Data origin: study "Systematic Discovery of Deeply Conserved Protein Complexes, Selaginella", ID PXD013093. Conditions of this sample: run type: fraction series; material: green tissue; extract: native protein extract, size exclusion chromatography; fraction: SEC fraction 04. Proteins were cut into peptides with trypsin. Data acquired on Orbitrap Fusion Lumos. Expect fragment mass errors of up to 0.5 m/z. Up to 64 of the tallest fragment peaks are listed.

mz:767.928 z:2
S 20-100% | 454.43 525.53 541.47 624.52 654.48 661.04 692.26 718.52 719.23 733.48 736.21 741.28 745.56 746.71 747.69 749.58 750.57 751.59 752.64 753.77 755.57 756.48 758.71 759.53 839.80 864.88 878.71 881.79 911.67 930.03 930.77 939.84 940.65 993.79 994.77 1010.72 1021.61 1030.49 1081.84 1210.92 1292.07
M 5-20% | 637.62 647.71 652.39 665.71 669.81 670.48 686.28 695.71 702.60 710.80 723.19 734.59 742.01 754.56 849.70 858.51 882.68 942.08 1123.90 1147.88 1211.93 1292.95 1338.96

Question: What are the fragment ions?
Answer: y4+ (454.43), y5+ +A (525.53), y6+ +V (624.52), y7+ +E (753.77), y8+ +Q (881.79), y9+ +I (994.77), y10+ +E (1123.90), y11+ +S (1210.92), y12+ +Q (1338.96), y13++ +P (718.52), b5+ (541.47), b6+ +I (654.48), b8+ +QE (911.67), b9+ +V (1010.72), b10+ +A (1081.84), b12+ +PI (1292.07), b6-NH3+ (637.62), parent-H2O++ (758.71), y8+ isotope (882.68), y11+ isotope (1211.93), b12+ isotope (1292.95)

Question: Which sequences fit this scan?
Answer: {"VPQSEIQEVAPIPK": "almost certain"}

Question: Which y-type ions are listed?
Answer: y4, y5, y6, y7, y8, y9, y10, y11, y12 and y13.

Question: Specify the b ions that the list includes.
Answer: b5, b6, b8, b9, b10 and b12.

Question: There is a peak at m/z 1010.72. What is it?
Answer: m/z 1010.72 is b9+: the first 9 residues (VPQSEIQEV), charge 1+.

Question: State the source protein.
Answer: Membrane protein of ER body-like protein (SELMODRAFT_445146, D8SG50), residues 922 to 935; number of other genes with the same peptide: 1.